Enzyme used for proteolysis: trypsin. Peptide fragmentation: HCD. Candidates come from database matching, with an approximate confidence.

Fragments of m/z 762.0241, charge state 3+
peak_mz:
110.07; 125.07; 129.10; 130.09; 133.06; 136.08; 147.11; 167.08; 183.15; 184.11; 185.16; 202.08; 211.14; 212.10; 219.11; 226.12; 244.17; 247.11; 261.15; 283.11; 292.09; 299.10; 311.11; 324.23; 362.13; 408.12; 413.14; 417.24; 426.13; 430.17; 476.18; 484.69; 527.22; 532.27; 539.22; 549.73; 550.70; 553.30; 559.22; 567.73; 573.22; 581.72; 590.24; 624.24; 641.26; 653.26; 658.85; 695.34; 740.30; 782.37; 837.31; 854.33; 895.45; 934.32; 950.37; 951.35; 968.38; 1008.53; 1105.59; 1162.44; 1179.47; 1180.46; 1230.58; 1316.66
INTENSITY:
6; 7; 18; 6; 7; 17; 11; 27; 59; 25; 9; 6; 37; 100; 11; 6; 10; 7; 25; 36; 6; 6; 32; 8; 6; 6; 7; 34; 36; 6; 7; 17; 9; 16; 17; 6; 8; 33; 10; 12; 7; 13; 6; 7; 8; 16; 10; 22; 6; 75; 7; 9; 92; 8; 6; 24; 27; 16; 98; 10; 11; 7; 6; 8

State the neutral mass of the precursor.
2283.050 Da, found by subtracting 1.00728 from the m/z and multiplying the difference by 3.

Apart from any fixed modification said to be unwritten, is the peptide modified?
Yes; oxidation on M1.

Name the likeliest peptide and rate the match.
M[Oxidation]YDLNSNNPNPIISYDGVNK (confidence 0.99)

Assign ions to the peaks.
y1-H2O at 129.10, y1-NH3 at 130.09, immonium Y at 136.08, y1 at 147.11, internal PI-CO at 183.15, internal NP-CO at 184.11, internal NS at 202.08, internal PI at 211.14, internal NP at 212.10, b2-CH4SO at 247.11, y2 at 261.15, a2 at 283.11, b2 at 311.11, internal PII at 324.23, b3-CH4SO at 362.13, b3-H2O at 408.12, y4 at 417.24, b3 at 426.13, internal NSNN at 430.17, y5 at 532.27, b4 at 539.22, y10++ at 553.30, b5 at 653.26, y12++ at 658.85, y6 at 695.34, b6 at 740.30, y7 at 782.37, b7-NH3 at 837.31, b7 at 854.33, y8 at 895.45, b8-H2O at 950.37, b8-NH3 at 951.35, b8 at 968.38, y9 at 1008.53, y10 at 1105.59, b10-NH3 at 1162.44, b10 at 1179.47

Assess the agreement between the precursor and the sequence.
Referenced to the computed m/z of 762.0232, the error is +1.2 ppm.

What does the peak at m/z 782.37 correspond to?
m/z 782.37 represents y7, namely the last 7 residues (SYDGVNK), charge 1+.